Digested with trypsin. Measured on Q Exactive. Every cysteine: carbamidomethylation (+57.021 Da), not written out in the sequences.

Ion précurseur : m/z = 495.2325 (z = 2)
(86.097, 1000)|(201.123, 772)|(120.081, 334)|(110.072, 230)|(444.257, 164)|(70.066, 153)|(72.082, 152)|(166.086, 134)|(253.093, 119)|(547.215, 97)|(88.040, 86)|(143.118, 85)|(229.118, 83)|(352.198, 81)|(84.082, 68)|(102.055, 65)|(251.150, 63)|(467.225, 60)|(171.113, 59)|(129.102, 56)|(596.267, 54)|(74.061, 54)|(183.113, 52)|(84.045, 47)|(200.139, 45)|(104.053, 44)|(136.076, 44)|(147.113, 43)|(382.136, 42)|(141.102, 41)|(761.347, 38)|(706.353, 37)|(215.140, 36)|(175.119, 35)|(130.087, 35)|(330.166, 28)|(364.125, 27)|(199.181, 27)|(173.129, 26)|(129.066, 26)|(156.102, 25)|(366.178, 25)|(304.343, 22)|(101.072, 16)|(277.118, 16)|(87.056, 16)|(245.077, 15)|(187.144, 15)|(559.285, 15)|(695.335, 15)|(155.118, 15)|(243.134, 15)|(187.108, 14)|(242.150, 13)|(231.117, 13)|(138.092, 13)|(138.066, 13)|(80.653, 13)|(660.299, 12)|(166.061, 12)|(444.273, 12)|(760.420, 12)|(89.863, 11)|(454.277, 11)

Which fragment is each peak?
* 86.097 = L/I immonium
* 201.123 = a2
* 120.081 = F immonium
* 110.072 = H immonium
* 166.086 = y1
* 253.093 = int HD
* 547.215 = y4
* 88.040 = a1
* 229.118 = b2
* 352.198 = int TLH
* 102.055 = E immonium
* 251.150 = int LH
* 467.225 = int TLHD
* 74.061 = T immonium
* 84.045 = E-H2O immonium
* 382.136 = int HDE
* 761.347 = y6
* 215.140 = int LT
* 330.166 = b3
* 364.125 = int HDE-H2O
* 366.178 = int LHD
* 277.118 = y2-H2O
* 245.077 = int DE
* 187.144 = int LT-CO
* 695.335 = b6
* 660.299 = y5

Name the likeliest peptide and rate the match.
DLTLHDEF (confident, 99%)

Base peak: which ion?
m/z 86.097 = L/I immonium; the immonium ion of leucine or isoleucine.